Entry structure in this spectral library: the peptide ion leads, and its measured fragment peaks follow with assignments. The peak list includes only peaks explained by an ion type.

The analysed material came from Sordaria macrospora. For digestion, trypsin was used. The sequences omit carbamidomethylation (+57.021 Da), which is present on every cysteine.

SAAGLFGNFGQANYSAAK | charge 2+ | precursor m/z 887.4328
129.103 | 92 [y1-H2O]
147.112 | 120 [y1]
159.076 | 209 [b2]
212.103 | 90 [b3-H2O]
218.150 | 170 [y2]
230.114 | 136 [b3]
242.150 | 105 [int(AGL)]
269.124 | 379 [b4-H2O]
287.135 | 571 [b4]
289.188 | 132 [y3]
319.141 | 84 [int(FGN)]
372.225 | 449 [a5]
376.218 | 364 [y4]
382.208 | 317 [b5-H2O]
400.217 | 376 [b5]
539.281 | 223 [y5]
653.323 | 329 [y6]
724.363 | 357 [y7]
909.449 | 999 [y9]
1056.521 | 306 [y10]
1170.551 | 290 [y11]
1210.552 | 206 [y12-NH3]
1227.576 | 929 [y12]
1374.645 | 545 [y13]
Probability: 0.99

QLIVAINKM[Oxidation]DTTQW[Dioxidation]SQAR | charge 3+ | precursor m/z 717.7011
175.119 | 220 [y1]
214.155 | 999 [a2]
224.139 | 760 [b2-H2O]
242.149 | 684 [b2]
284.196 | 300 [int(IVA)]
337.224 | 339 [b3-H2O]
338.207 | 536 [b3-NH3]
355.233 | 409 [b3]
437.276 | 400 [b4-NH3]
461.243 | 302 [y4]
507.329 | 205 [b5-H2O]
508.313 | 268 [b5-NH3]
662.287 | 283 [y5-NH3]
679.315 | 557 [y5]
700.316 | 260 [y11^2]
711.693 | 235 [p-H2O^3]
725.337 | 259 [y12-CH4SO^2]
757.337 | 528 [y12^2]
807.374 | 656 [y6]
813.884 | 466 [y13^2]
817.400 | 457 [y14-CH4SO^2]
849.396 | 803 [y14^2]
866.931 | 539 [y15-CH4SO^2]
898.934 | 604 [y15^2]
908.421 | 790 [y7]
923.478 | 509 [y16-CH4SO^2]
955.474 | 580 [y16^2]
1009.470 | 696 [y8]
1124.491 | 867 [y9]
1207.529 | 919 [y10-CH4SO]
1271.539 | 860 [y10]
1513.653 | 274 [y12]
Probability: 0.90

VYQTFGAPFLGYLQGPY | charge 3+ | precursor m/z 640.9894
155.081 | 328 [int(GP)]
193.097 | 74 [int(GY-CO)]
221.093 | 129 [int(GY)]
235.144 | 296 [a2]
242.150 | 141 [int(LQ)]
245.129 | 164 [b2-H2O]
249.125 | 41 [int(TF)]
263.138 | 122 [b2]
279.134 | 999 [y2]
292.129 | 93 [int(YQ)]
299.172 | 58 [int(LQG)]
334.176 | 200 [int(LGY)]
336.155 | 531 [y3]
358.212 | 71 [int(PFL)]
391.196 | 139 [b3]
415.234 | 68 [int(PFLG)]
446.201 | 163 [y4-H2O]
464.213 | 110 [y4]
474.235 | 85 [b4-H2O]
577.296 | 53 [y5]
578.298 | 117 [int(PFLGY)]
621.300 | 114 [b5-H2O]
749.356 | 227 [b7-H2O]
767.371 | 259 [b7]
993.489 | 47 [b9-H2O]
1011.488 | 100 [b9]
1181.603 | 56 [b11]
Probability: 0.99

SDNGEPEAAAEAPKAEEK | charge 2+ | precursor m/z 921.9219
172.072 | 29 [int(NG)]
203.066 | 47 [b2]
227.102 | 60 [int(EP)]
258.146 | 21 [y2-H2O]
276.155 | 34 [y2]
298.139 | 99 [int(PEA)]
301.115 | 72 [int(NGE)]
369.176 | 44 [int(PEAA)]
374.130 | 91 [b4]
440.214 | 33 [int(PEAAA)]
475.176 | 44 [a5]
476.233 | 47 [y4]
485.163 | 65 [b5-H2O]
486.144 | 121 [b5-NH3]
503.174 | 102 [b5]
555.278 | 26 [int(PKAEE)]
569.256 | 29 [int(PEAAAE)]
670.838 | 119 [y13^2]
683.370 | 19 [y6-H2O]
701.383 | 312 [y6]
772.419 | 181 [y7]
800.302 | 19 [b8]
901.460 | 96 [y8]
972.501 | 217 [y9]
1043.536 | 211 [y10]
1114.574 | 175 [y11]
1243.613 | 56 [y12]
1322.643 | 43 [y13-H2O]
1340.671 | 999 [y13]
Probability: 0.99